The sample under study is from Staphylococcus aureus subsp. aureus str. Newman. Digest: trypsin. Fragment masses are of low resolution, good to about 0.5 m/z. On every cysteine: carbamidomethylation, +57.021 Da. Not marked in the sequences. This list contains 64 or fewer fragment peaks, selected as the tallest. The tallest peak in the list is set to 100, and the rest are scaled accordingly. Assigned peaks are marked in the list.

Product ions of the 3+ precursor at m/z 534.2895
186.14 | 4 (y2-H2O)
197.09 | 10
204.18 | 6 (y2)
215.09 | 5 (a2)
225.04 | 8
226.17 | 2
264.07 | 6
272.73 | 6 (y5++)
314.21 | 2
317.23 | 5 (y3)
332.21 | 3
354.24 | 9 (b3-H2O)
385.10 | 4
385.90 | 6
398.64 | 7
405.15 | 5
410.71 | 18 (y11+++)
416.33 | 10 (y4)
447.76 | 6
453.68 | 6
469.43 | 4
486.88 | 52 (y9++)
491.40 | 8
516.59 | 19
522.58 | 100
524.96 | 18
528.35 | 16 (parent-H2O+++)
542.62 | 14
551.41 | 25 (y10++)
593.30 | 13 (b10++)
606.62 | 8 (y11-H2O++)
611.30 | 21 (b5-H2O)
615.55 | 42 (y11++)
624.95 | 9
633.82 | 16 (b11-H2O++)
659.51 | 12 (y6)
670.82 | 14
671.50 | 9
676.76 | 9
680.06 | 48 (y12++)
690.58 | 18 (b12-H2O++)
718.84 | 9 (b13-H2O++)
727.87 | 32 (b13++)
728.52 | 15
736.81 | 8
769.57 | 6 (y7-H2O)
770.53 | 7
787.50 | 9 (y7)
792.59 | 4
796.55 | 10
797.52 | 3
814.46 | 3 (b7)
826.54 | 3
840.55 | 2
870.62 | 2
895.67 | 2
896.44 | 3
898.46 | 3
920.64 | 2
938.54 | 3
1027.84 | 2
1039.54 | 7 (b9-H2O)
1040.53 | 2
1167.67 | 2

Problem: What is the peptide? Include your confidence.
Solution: ELEKEGQQDKVIGK
Match probability: 99%

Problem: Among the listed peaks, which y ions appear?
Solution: y2, y3, y4, y5, y6, y7, y9, y10, y11 and y12.

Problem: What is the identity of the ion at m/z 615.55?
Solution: The identity of the m/z 615.55 peak is y11++: the last 11 residues (KEGQQDKVIGK), charge 2+.

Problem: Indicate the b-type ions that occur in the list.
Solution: b7, b10 and b13.